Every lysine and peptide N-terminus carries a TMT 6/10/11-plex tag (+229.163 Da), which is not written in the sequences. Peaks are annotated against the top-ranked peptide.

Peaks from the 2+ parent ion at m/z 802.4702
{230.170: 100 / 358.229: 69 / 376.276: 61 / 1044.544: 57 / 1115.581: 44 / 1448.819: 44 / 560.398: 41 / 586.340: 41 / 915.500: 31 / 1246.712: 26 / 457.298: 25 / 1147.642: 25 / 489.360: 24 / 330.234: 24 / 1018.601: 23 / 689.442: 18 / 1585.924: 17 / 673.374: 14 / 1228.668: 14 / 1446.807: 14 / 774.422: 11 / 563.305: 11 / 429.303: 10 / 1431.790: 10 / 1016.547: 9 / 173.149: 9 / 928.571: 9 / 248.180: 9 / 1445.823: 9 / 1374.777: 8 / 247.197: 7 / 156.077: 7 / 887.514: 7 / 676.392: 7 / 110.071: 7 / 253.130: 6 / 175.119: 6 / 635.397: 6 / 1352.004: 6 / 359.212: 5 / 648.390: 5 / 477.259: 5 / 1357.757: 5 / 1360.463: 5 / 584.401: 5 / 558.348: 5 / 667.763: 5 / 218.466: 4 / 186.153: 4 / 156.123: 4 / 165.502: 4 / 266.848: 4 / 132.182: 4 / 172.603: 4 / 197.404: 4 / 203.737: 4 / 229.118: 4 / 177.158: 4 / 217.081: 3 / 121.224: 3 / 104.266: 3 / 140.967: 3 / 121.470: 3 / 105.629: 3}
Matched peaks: y1 = 376.276 | y2 = 489.360 | y3 = 560.398 | y4 = 689.442 | y7 = 1018.601 | y8 = 1147.642 | y9 = 1246.712 | b1 = 358.229 | b2 = 457.298 | b3 = 586.340 | b4 = 673.374 | b6 = 915.500 | b7 = 1044.544 | b8 = 1115.581 | b9 = 1228.668 | a1 = 330.234 | a2 = 429.303 | a3 = 558.348 | a7 = 1016.547 | int(ES) = 217.081 | int(VE) = 229.118 | tag ion = 230.170
First choice: QVESELEALK
Probability correct: 0.99
Mods: only the fixed ones
Molecular formula: C65[13C]8H124N14[15N]2O23
Monoisotopic mass: 1602.9234 Da
Share of listed intensity explained: 69%
Cleavages seen: 8 of 9
Protein match: Serine/threonine-protein kinase MRCK beta (CDC42BPB, A0A8C0S663)
Measured neutral mass: 1602.926 Da
Stretches of unproven order: E5-L6

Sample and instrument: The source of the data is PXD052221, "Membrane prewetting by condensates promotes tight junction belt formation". Organism(s): Canis lupus familiaris. Sample conditions: strain: MDCK-II. Digest: trypsin. The instrument used was Orbitrap Fusion Lumos.